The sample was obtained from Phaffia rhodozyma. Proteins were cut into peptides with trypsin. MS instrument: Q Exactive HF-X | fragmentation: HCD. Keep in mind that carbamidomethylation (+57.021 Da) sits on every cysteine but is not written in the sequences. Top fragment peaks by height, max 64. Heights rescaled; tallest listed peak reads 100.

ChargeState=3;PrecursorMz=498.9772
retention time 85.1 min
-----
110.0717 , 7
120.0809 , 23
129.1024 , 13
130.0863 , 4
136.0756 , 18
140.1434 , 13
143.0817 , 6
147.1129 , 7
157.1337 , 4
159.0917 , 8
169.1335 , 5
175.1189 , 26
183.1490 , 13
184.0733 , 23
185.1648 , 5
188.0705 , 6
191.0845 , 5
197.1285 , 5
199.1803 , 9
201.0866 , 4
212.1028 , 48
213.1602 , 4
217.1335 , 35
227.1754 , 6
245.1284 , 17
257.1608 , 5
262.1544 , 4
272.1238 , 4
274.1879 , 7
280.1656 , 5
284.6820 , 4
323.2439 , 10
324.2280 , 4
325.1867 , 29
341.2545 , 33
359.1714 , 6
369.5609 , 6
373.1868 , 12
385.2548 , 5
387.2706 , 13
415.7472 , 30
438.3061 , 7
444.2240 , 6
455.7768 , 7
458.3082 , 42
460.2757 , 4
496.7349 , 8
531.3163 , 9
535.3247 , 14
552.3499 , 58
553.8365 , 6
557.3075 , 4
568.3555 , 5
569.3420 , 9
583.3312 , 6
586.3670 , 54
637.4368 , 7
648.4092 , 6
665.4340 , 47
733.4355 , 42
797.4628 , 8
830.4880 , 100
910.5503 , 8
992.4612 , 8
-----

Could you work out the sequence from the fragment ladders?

The precursor ion (m/z 498.9772, charge 3+) has a neutral mass of 1493.910 Da.

y ladder, read from the C-terminal end, beginning with water plus a proton (19.018):
y1 175.1189: +156.1011 = R
y2 274.1879: +99.0690 = V
y3 387.2706: +113.0827 = L/I
y4 458.3082: +71.0376 = A
y5 586.3670: +128.0588 = Q
y6 733.4355: +147.0685 = F
y7 830.4880: +97.0525 = P
From the last y ion up to MH+: 664.43 = a gap (residues unknown)

With a proton (1.007) as the starting point, the b ladder from the N-terminus reads:
b ion 341.2545: +340.2472 = a gap (residues unknown)
b ion 438.3061: +97.0516 = P
b ion 552.3499: +114.0438 = N
b ion 665.4340: +113.0841 = L/I

The steps fix [340.2472 Da]PNLPFQALVR, where a mass stands for residues that they leave open. L stands for leucine or isoleucine, which have the same mass.

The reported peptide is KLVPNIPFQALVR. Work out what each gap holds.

340.2472: KLV, 340.247 by calculation
The peptide's calculated mass is 1493.908 Da.

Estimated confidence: 99%
Matched peaks: 120.0809 -> imm F, 169.1335 -> internal-VP-CO, 175.1189 -> y1, 185.1648 -> internal-LV-CO, 197.1285 -> internal-VP, 212.1028 -> internal-PN, 213.1602 -> internal-LV, 217.1335 -> internal-PF-CO, 245.1284 -> internal-PF, 257.1608 -> y2-NH3, 274.1879 -> y2, 323.2439 -> b3-H2O, 324.2280 -> b3-NH3, 325.1867 -> internal-PNI, 341.2545 -> b3, 373.1868 -> internal-PFQ, 387.2706 -> y3, 415.7472 -> y7++, 438.3061 -> b4, 444.2240 -> internal-PFQA, 458.3082 -> y4, 535.3247 -> b5-NH3, 552.3499 -> b5, 557.3075 -> internal-PFQAL, 569.3420 -> y5-NH3, 586.3670 -> y5, 637.4368 -> a6, 648.4092 -> b6-NH3, 665.4340 -> b6, 733.4355 -> y6, 830.4880 -> y7